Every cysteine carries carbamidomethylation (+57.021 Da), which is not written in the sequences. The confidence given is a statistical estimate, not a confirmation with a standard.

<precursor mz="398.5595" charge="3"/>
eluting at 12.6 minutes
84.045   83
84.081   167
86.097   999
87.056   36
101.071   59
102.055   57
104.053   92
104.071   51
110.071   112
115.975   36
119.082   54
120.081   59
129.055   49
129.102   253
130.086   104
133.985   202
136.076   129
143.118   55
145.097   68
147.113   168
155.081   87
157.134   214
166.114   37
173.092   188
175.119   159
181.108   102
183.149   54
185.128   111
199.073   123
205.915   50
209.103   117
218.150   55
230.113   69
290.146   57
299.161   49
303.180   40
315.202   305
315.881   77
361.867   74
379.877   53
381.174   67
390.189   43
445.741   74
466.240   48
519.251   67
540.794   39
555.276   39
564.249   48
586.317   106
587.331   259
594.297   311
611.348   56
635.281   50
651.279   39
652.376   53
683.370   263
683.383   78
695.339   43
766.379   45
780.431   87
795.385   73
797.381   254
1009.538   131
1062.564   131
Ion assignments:
mz,ion
84.045,imm Q-17
84.081,imm K-17
86.097,imm L/I
101.071,imm Q
110.071,imm H
129.102,y_1-18
130.086,y_1-17
147.113,y_1
157.134,a_2
185.128,b_2
218.150,y_2
315.202,y_3
445.741,y_8-18(2+)
466.240,int(QSHI)
540.794,y_10(2+)
652.376,y_6
766.379,b_7
780.431,y_7
1009.538,y_9
1062.564,y_10-18
Suggested sequence: LATQQSHIPAK 99%
Modified residues: none; Intensity explained: 45%; Bonds covered: 8 of 10; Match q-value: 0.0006; Observed mass: 1192.657 Da

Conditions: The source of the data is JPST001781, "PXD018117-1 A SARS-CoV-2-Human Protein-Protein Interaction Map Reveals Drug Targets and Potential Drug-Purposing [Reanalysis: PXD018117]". Enzyme used for proteolysis: trypsin. Measured on Q Exactive Plus.